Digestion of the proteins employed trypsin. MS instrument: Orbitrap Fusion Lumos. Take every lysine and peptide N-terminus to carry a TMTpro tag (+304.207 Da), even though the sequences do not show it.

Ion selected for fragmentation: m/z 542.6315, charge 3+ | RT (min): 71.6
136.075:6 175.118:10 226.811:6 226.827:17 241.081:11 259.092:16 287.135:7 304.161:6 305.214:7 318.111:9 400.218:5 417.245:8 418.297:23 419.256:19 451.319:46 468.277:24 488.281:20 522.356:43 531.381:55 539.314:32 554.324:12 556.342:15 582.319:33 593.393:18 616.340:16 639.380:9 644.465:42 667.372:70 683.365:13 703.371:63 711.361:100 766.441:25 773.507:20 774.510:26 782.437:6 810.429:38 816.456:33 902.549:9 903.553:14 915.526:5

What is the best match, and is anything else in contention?
#1 GGYEVLSQALER, 0.99

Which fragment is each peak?
ion	m/z
y1	175.12
y2	304.16
y3	417.25
y4	488.28
y5	616.34
y6	703.37
y7	816.46
y8	915.53
b2	419.26
b3	582.32
b4	711.36
b5	810.43
y2-NH3	287.14
y3-NH3	400.22
a3	554.32
a4	683.37
a5	782.44
Imm-Y	136.08
whole tag	305.21
Further peaks fit a co-eluting peptide: LLIEEEAAK, 3+, precursor 542.00. Ions: y1 451.32, y2 522.36, b2 531.38, y3 593.39, b3 644.47, b4 773.51, b5 902.55